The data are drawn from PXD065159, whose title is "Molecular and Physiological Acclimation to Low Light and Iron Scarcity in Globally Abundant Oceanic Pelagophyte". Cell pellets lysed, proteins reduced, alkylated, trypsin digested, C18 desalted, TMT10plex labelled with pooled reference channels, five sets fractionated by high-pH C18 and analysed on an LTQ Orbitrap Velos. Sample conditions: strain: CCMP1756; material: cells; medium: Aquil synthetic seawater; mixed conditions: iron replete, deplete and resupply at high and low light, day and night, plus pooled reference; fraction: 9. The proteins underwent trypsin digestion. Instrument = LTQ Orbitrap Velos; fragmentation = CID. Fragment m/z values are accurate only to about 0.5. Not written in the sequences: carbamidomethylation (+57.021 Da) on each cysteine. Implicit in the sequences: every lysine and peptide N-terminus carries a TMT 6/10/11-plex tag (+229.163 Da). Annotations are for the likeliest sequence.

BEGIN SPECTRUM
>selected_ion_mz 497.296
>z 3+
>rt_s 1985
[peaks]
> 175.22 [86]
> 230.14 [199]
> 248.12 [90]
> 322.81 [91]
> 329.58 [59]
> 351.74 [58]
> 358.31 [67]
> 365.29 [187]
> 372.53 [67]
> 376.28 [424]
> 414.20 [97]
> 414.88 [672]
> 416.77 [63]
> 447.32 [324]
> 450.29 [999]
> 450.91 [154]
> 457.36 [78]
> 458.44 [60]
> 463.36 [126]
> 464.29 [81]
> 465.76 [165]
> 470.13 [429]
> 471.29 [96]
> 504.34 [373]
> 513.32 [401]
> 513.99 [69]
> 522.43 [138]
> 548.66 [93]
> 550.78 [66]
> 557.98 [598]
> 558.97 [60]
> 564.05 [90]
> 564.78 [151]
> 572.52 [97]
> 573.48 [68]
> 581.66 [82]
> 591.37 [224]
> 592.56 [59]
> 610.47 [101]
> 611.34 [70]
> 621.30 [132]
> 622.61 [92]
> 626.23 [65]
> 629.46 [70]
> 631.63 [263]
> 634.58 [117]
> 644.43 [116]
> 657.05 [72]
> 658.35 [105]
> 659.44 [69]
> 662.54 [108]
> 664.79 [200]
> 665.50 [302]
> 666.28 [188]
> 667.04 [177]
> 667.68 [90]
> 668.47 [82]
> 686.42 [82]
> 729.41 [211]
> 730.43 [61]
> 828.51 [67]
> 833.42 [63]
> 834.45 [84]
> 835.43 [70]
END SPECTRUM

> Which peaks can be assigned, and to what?
376.28,y1 +K
447.32,y2 +A
504.34,y3 +G
591.37,y4 +S
662.54,y5 +A
416.77,y7²⁺ +AV
658.35,b6
729.41,b7 +A
365.29,b7²⁺
828.51,b8 +V
414.88,b8²⁺
450.29,b9²⁺ +A
522.43,b11²⁺ +SG
557.98,b12²⁺ +A
358.31,y1-H2O
644.43,y5-H2O
513.32,b11-H2O²⁺
592.56,y4+i
730.43,b7+i

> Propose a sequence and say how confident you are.
TAAGAGAVASGAK
Reliability: very high, 99%
Other candidates: n/a

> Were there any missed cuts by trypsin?
None were missed.

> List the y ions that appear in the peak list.
y1, y2, y3, y4, y5 and y7.